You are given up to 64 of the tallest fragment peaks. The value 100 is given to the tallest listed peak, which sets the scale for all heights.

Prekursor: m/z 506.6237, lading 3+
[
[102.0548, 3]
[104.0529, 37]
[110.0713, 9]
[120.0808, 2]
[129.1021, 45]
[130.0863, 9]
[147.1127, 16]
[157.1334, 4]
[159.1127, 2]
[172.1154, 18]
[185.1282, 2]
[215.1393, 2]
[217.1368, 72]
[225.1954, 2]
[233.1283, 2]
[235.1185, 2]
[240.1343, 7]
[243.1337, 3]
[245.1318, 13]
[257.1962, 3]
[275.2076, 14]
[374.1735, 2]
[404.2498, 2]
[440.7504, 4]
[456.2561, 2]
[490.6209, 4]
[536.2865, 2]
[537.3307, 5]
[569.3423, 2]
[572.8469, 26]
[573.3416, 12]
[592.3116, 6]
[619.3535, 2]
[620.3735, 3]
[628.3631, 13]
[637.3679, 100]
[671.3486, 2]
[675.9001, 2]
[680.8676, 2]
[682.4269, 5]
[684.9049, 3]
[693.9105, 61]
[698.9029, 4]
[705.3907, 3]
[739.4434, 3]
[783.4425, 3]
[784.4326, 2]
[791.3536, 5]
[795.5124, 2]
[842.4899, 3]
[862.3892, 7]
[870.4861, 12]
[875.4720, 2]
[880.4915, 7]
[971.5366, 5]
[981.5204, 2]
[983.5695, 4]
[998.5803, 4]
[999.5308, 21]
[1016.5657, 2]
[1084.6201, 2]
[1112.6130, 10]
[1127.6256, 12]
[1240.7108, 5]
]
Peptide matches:
- MLEAVRILGMEKK 99%
Modified residues: none | Chemical formula: C66H120N18O18S2 | Theoretical neutral mass: 1516.8469 Da | Precursor mass error: +1.5 ppm | Cleavages seen: 10 of 12 | Protein: GDP-mannose 4,6-dehydratase (gmd, B2URI9) | Observed mass: 1516.849 Da | Order not fixed by the main ion series: V5-I7
Labelled peaks: 147.1127: y(1), 275.2076: y(2), 404.2498: y(3), 592.3116: y(5), 705.3907: y(6), 537.3307: y(9)^2, 572.8469: y(10)^2, 637.3679: y(11)^2, 693.9105: y(12)^2, 245.1318: b(2), 374.1735: b(3), 983.5695: b(9), 129.1021: y(1)-H2O, 130.0863: y(1)-NH3, 257.1962: y(2)-H2O, 628.3631: y(11)-H2O^2, 684.9049: y(12)-H2O^2, 217.1368: a(2), 215.1393: internal LE-CO, 243.1337: internal LE, 456.2561: internal EAVR, 102.0548: E immonium, 104.0529: M immonium

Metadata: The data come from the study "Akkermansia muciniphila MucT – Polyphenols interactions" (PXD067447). Source organism: Akkermansia muciniphila ATCC BAA-835. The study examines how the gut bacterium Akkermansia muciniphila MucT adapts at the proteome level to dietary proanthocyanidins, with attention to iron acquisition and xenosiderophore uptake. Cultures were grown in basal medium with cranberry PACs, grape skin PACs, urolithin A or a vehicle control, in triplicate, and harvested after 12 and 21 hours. Conditions of this sample: strain: MucT (ATCC BAA-835); material: cells; medium: basal medium; treatment: vehicle control; time: 21 h. Cleaved with trypsin. These are HCD spectra acquired on Orbitrap Exploris 480.